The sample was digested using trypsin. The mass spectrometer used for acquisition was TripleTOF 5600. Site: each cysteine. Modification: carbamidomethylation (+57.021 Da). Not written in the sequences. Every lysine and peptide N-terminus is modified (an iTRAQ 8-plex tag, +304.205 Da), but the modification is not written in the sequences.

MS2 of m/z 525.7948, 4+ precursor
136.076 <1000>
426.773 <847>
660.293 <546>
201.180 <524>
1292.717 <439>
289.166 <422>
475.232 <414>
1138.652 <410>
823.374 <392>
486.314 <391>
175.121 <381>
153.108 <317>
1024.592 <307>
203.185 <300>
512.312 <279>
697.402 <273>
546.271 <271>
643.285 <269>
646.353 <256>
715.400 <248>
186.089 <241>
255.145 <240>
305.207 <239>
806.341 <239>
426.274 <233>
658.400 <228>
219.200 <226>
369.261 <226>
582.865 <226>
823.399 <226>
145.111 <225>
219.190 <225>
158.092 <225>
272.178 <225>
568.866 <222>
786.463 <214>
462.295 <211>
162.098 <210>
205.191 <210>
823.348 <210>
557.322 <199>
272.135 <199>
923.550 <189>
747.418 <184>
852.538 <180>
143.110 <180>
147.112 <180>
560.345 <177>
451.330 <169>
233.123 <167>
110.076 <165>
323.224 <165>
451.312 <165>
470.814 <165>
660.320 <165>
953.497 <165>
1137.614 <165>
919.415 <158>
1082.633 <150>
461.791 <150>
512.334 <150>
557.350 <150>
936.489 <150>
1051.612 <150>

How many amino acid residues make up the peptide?
13 residues.

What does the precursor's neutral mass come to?
2099.150 Da, obtained as 4 × (m/z − 1.00728).

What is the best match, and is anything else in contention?
KDAQILYNAGENR (99%)

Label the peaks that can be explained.
136.076 -> imm(Y); 158.092 -> y_1-NH3; 175.121 -> y_1; 272.135 -> y_2-NH3; 289.166 -> y_2; 369.261 -> b_1++; 426.274 -> internal AQIL; 426.773 -> b_2++; 462.295 -> b_3++; 475.232 -> y_4; 546.271 -> y_5; 582.865 -> b_5++; 643.285 -> y_6-NH3; 660.293 -> y_6; 806.341 -> y_7-NH3; 823.374 -> y_7; 852.538 -> b_2; 919.415 -> y_8-NH3